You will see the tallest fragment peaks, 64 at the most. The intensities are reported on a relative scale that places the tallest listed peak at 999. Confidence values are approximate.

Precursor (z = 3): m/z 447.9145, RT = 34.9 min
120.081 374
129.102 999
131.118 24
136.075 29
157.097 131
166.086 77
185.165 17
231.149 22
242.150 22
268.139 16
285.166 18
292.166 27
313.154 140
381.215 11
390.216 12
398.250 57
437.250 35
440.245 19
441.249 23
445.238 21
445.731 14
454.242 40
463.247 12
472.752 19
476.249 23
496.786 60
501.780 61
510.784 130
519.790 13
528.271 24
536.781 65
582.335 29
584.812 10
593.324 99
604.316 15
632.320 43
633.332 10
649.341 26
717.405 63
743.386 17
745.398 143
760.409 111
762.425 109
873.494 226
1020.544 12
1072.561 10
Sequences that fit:
1) GVLQRPSYKFF | almost certain, 99%
Modified residues: none | Theoretical neutral mass: 1340.7241 Da | Precursor mass error: -1.8 ppm | Cleavages seen: 7 of 10 | Protein: Segment polarity protein dishevelled homolog DVL-3 (DVL3, Q92997) | Organism: Homo sapiens | Observed mass: 1340.722 Da | Specificity: one end was not made by the enzyme
Annotated peaks:
120.081,immonium F
129.102,a2
136.075,immonium Y
157.097,b2
166.086,y1
242.150,int LQ
285.166,int QR
292.166,int YK
313.154,y2
381.215,b4-NH3
398.250,int LQR
441.249,y3
472.752,y7²⁺
476.249,int PSYK
528.271,y8-NH3²⁺
536.781,y8²⁺
584.812,y9-NH3²⁺
593.324,y9²⁺
604.316,y4
1072.561,y8

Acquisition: Derived from Homo sapiens. Sample conditions: strain: HEK293T; material: cells, anti-FLAG immunoprecipitate (DVL3 gel band); genotype: FLAG-DVL3 overexpression; treatment: control (empty vector pcDNA3); extract: unenriched digest. The digestion used trypsin. For these measurements the instrument was LTQ Orbitrap Elite and fragmentation was done by HCD.